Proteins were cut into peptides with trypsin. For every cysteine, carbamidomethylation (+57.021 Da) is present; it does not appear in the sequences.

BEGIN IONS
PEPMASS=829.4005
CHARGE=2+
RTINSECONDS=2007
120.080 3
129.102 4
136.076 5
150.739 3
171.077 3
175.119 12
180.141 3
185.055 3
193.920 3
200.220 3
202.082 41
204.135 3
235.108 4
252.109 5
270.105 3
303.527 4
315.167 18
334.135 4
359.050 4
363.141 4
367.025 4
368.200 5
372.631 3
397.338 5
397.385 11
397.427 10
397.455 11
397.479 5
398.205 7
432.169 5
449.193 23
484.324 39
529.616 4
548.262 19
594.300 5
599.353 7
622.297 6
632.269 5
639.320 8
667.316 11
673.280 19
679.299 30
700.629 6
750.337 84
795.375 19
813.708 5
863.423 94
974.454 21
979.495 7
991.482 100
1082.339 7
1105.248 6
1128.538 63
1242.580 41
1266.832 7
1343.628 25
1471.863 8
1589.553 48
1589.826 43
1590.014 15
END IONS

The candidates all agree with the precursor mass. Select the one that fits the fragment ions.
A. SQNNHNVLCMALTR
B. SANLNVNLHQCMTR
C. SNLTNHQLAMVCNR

Option: C; peptide: SNLTNHQLAMVCNR. The counts of b and y ions that match are 1 for A, 1 for B and 15 for C.

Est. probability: 99%
Interpreted peaks: 175.119 (y1+) | 449.193 (y3+) | 548.262 (y4+) | 679.299 (y5+) | 750.337 (y6+) | 863.423 (y7+) | 991.482 (y8+) | 1128.538 (y9+) | 1242.580 (y10+) | 1343.628 (y11+) | 202.082 (b2+) | 315.167 (b3+) | 667.316 (b6+) | 795.375 (b7+) | 979.495 (b9+) | 432.169 (y3-NH3+) | 974.454 (y8-NH3+) | 185.055 (b2-NH3+) | 398.205 (b4-H2O+) | 639.320 (a6+) | 252.109 (int(NH))